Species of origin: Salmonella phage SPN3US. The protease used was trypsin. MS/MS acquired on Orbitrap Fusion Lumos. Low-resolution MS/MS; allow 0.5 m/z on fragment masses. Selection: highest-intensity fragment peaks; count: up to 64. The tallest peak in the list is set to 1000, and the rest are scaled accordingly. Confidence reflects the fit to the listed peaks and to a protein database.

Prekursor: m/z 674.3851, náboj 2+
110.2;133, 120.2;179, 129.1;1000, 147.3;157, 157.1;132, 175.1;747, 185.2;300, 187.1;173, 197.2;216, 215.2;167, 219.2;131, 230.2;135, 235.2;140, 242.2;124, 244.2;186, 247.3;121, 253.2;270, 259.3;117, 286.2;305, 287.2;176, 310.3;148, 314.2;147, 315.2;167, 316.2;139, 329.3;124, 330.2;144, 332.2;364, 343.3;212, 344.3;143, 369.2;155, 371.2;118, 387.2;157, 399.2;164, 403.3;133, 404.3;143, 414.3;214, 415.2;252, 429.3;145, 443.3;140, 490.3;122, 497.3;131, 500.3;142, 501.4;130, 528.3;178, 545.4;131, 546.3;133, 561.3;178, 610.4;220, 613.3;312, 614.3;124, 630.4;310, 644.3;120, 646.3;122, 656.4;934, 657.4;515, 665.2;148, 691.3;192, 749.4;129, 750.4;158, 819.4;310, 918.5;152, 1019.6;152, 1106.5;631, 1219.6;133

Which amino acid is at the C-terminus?
R (arginine).

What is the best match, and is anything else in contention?
* KISTVQSSITQR (very high)

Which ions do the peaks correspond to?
{"y1-18": 157.1, "y1": 175.1, "b2": 242.2, "b3 or b6^2": 329.3, "y3": 404.3, "y4-17": 500.3, "y11^2": 610.4, "precursor-18^2": 665.2, "y6": 691.3, "y7": 819.4, "y8": 918.5, "y9": 1019.6, "y10": 1106.5, "y11": 1219.6}

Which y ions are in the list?
y1, y3, y6, y7, y8, y9, y10 and y11.

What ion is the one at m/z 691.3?
Peak at m/z 691.3, assigned y6: the last 6 residues (SSITQR), charge 1+.

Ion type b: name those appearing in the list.
b2.